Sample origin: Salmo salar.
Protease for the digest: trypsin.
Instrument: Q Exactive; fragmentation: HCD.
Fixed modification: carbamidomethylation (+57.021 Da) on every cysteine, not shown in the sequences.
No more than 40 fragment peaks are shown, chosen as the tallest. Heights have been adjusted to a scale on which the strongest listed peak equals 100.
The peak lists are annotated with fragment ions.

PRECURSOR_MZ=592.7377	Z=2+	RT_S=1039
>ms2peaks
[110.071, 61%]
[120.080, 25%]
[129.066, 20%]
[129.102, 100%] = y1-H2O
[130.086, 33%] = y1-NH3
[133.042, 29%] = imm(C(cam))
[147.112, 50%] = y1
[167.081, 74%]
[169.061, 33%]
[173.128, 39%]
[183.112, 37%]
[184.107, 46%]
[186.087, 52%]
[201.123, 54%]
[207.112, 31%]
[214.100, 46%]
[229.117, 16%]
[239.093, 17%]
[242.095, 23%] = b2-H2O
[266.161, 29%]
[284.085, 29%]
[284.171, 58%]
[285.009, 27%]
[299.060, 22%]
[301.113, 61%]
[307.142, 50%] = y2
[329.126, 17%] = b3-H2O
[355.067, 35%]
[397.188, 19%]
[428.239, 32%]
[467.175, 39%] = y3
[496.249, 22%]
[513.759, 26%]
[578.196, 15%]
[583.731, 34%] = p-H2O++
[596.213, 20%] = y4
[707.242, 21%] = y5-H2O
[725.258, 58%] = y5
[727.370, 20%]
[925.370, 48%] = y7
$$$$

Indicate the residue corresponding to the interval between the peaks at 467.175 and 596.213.
Difference 129.038, in line with glutamate (E) (residue mass 129.043).

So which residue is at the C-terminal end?
Lysine, K.

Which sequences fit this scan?
QMSIEECCK
Assignment confidence: 99%